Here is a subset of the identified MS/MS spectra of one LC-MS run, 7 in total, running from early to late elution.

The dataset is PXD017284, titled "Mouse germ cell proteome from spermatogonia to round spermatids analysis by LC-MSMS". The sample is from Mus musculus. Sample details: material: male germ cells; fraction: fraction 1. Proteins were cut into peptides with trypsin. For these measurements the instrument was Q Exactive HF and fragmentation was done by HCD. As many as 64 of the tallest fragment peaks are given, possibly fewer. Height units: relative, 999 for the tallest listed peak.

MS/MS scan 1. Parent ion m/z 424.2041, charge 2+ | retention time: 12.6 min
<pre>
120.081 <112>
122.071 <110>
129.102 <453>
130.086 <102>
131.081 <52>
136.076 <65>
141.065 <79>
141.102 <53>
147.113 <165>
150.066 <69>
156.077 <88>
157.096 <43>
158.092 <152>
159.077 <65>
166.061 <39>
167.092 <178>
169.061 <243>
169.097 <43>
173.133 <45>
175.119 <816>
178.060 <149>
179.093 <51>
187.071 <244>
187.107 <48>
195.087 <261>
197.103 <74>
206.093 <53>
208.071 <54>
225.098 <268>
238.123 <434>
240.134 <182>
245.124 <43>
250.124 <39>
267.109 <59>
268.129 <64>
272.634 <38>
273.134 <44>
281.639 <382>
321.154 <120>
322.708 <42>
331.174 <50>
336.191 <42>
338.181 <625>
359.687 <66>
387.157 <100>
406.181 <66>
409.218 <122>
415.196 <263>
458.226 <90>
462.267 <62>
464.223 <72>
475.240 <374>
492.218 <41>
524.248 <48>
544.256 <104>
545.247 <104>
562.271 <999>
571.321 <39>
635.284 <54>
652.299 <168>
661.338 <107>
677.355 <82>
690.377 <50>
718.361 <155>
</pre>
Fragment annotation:
* 175.119 = y1 +R
* 338.181 = y2 +Y
* 475.240 = y3 +H
* 562.271 = y4 +S
* 281.639 = y4(2+)
* 661.338 = y5 +V
* 331.174 = y5(2+)
* 718.361 = y6 +G
* 359.687 = y6(2+)
* 187.071 = b2 +EG
* 158.092 = y1-17
* 321.154 = y2-17
* 544.256 = y4-18
* 545.247 = y4-17
* 272.634 = y4-18(2+)
* 169.061 = b2-18
* 268.129 = b3-18
* 492.218 = b5-18
* 159.077 = a2
* 415.196 = precursor-18(2+)
* 129.102 = internal GV-28
* 157.096 = internal GV
* 169.097 = internal VS-18
* 187.107 = internal VS
* 197.103 = internal SH-28
* 225.098 = internal SH
* 136.076 = Y immonium
Putative peptide: EGVSHYR, confident
Backbone bonds with an ion: 6 of 6

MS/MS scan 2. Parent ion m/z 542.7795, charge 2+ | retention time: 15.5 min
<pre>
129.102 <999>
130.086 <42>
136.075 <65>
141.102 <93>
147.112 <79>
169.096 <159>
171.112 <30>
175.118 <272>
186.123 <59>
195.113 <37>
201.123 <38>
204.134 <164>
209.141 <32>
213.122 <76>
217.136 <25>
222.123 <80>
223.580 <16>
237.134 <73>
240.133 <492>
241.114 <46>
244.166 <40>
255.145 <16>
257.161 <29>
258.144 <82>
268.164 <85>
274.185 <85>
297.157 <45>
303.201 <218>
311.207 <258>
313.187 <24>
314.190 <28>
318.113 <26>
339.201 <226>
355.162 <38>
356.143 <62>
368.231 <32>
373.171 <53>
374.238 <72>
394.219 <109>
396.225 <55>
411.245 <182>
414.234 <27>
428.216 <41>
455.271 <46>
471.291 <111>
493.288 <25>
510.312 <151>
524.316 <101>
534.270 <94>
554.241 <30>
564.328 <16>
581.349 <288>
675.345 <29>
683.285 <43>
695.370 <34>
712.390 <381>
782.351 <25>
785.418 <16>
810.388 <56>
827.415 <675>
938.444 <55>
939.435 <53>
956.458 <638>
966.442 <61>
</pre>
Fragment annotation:
* 175.118 = y1 +R
* 274.185 = y2 +V
* 411.245 = y3 +H
* 510.312 = y4 +V
* 581.349 = y5 +A
* 712.390 = y6 +M
* 827.415 = y7 +D
* 956.458 = y8 +E
* 258.144 = b2 +KE
* 373.171 = b3 +D
* 257.161 = y2-17
* 394.219 = y3-17
* 493.288 = y4-17
* 564.328 = y5-17
* 695.370 = y6-17
* 810.388 = y7-17
* 938.444 = y8-18
* 939.435 = y8-17
* 240.133 = b2-18
* 241.114 = b2-17
* 355.162 = b3-18
* 356.143 = b3-17
* 534.270 = precursor-17(2+)
* 171.112 = internal AV
* 209.141 = internal VH-28
* 237.134 = internal VH
* 318.113 = internal DMA
Putative peptide: KEDMAVHVR, confident
Backbone bonds with an ion: 8 of 8

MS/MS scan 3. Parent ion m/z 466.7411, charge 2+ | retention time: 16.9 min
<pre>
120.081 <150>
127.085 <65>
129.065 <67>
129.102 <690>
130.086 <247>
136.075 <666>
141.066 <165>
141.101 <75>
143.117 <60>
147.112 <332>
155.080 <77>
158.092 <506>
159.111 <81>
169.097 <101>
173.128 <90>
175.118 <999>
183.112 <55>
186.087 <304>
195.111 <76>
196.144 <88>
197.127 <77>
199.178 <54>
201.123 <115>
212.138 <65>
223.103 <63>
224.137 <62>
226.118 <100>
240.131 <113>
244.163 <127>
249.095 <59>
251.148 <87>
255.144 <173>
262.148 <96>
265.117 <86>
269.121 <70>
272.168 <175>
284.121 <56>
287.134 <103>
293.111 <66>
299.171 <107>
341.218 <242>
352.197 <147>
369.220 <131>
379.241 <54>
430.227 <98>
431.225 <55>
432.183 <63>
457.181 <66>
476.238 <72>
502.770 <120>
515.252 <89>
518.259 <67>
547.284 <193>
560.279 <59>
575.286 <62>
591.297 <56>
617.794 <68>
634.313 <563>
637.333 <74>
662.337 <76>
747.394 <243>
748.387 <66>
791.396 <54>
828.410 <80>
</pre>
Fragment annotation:
* 175.118 = y1 +R
* 476.238 = y4 +TAE
* 547.284 = y5 +A
* 634.313 = y6 +S
* 747.394 = y7 +I
* 186.087 = b2 +NA
* 299.171 = b3 +I
* 287.134 = y2-17
* 158.092 = a2
Putative peptide: NAISATAER, confident
Backbone bonds with an ion: 5 of 8

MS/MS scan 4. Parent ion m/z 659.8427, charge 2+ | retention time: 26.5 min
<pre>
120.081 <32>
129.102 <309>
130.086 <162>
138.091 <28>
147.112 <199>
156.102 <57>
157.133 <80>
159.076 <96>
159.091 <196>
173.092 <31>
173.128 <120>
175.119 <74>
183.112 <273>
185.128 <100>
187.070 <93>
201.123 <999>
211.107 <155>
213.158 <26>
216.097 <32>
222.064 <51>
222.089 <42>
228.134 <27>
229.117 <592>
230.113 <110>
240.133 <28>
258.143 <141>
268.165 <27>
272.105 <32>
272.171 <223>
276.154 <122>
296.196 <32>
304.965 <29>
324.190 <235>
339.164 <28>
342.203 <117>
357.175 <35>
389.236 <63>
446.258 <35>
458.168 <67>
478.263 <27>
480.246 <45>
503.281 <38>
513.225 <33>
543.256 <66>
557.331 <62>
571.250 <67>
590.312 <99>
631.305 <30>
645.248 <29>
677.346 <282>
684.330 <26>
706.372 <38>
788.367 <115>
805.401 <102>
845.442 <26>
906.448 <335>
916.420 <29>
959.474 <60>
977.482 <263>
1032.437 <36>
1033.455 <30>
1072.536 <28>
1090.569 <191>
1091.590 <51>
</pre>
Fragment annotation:
* 147.112 = y1 +K
* 276.154 = y2 +E
* 389.236 = y3 +I
* 503.281 = y4 +N
* 590.312 = y5 +S
* 677.346 = y6 +S
* 805.401 = y7 +Q
* 906.448 = y8 +T
* 977.482 = y9 +A
* 1090.569 = y10 +L
* 229.117 = b2 +EV
* 342.203 = b3 +L
* 129.102 = y1-18
* 130.086 = y1-17
* 258.143 = y2-18
* 788.367 = y7-17
* 959.474 = y9-18
* 480.246 = y9-18(2+)
* 211.107 = b2-18
* 324.190 = b3-18
* 201.123 = a2
* 157.133 = internal LA-28
* 173.092 = internal AT
* 185.128 = internal LA
* 213.158 = internal VL
* 216.097 = internal QS
* 228.134 = internal NI
* 230.113 = internal TQ
* 339.164 = internal NIE-18
* 357.175 = internal NIE
Putative peptide: EVLATQSSNIEK, confident
Backbone bonds with an ion: 10 of 11

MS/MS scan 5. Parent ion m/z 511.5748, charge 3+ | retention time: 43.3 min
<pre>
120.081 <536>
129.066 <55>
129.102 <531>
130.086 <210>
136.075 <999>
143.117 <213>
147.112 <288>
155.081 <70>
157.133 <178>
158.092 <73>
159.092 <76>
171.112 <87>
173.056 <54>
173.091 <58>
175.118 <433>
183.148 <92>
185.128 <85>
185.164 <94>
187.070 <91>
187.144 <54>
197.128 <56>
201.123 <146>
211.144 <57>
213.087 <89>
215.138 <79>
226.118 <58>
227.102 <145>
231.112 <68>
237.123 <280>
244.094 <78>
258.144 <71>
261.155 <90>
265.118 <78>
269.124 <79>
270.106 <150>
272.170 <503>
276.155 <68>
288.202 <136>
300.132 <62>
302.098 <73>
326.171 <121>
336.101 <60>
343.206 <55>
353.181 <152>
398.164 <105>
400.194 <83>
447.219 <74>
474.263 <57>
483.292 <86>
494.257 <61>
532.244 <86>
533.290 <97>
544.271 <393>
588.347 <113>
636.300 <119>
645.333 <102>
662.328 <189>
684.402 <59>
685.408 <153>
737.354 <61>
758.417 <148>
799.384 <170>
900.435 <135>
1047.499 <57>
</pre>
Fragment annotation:
* 175.118 = y1 +R
* 533.290 = y4 +MQV
* 662.328 = y5 +E
* 799.384 = y6 +H
* 400.194 = y6(2+)
* 900.435 = y7 +T
* 1047.499 = y8 +F
* 185.128 = b2 +LA
* 158.092 = y1-17
* 157.133 = a2
* 244.094 = internal ADG
* 302.098 = internal DGE
* 120.081 = F immonium
Putative peptide: LADGEFTHEMQVR, confident
Backbone bonds with an ion: 7 of 12

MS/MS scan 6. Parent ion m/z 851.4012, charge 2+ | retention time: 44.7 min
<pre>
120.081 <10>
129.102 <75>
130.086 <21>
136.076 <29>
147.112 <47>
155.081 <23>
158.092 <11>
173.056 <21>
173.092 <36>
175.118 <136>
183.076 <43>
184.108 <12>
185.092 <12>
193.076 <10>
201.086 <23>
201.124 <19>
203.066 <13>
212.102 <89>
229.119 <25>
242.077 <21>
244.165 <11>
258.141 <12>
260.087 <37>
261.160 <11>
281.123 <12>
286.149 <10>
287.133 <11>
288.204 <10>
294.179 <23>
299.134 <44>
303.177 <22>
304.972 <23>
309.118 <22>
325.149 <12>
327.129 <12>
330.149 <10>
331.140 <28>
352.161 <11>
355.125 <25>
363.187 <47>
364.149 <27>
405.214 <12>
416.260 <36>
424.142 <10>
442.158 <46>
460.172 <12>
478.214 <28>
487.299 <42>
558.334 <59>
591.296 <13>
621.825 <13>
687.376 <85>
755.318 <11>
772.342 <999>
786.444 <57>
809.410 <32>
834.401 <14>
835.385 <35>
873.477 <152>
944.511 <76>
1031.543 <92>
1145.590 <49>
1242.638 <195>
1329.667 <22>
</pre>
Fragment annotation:
* 175.118 = y1 +R
* 303.177 = y2 +Q
* 416.260 = y3 +L
* 487.299 = y4 +A
* 558.334 = y5 +A
* 687.376 = y6 +E
* 786.444 = y7 +V
* 873.477 = y8 +S
* 944.511 = y9 +A
* 1031.543 = y10 +S
* 1145.590 = y11 +N
* 1242.638 = y12 +P
* 621.825 = y12(2+)
* 1329.667 = y13 +S
* 201.086 = b2 +EA
* 460.172 = b5 +GDS
* 158.092 = y1-17
* 286.149 = y2-17
* 183.076 = b2-18
* 355.125 = b4-18
* 442.158 = b5-18
* 173.092 = a2
* 242.077 = internal GDS-18
* 260.087 = internal GDS
* 281.123 = internal SPN-18
* 299.134 = internal SPN
Putative peptide: EAGDSPNSASVEAALQR, confident
Backbone bonds with an ion: 14 of 16

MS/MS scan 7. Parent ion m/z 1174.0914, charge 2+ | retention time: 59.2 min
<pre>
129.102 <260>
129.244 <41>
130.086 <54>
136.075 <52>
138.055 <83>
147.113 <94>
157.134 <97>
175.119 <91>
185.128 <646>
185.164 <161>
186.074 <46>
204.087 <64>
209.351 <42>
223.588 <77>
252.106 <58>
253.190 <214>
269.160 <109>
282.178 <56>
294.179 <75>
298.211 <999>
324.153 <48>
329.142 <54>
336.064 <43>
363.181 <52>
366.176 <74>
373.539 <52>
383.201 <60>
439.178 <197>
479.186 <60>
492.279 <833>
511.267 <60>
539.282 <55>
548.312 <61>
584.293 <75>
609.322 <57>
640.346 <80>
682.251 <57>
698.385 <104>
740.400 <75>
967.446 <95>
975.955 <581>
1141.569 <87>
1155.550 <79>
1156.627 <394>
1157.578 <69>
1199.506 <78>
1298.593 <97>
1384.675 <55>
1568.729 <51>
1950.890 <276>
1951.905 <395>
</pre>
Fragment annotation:
* 269.160 = y2 +HL
* 383.201 = y3 +N
* 511.267 = y4 +Q
* 1141.569 = y11
* 1384.675 = y14 +GSV
* 1950.890 = y19
* 975.955 = y19(2+)
* 185.128 = b2 +AL
* 298.211 = b3 +I
* 366.176 = y3-17
* 967.446 = y19-17(2+)
* 157.134 = a2
* 252.106 = internal NH
* 294.179 = internal VPP
* 324.153 = internal PPE
* 439.178 = internal PPED
* 1951.905 = y19 isotope
Putative peptide: ALIVPPEDQGSVSSTNVAAQNHL, probable
Backbone bonds with an ion: 8 of 22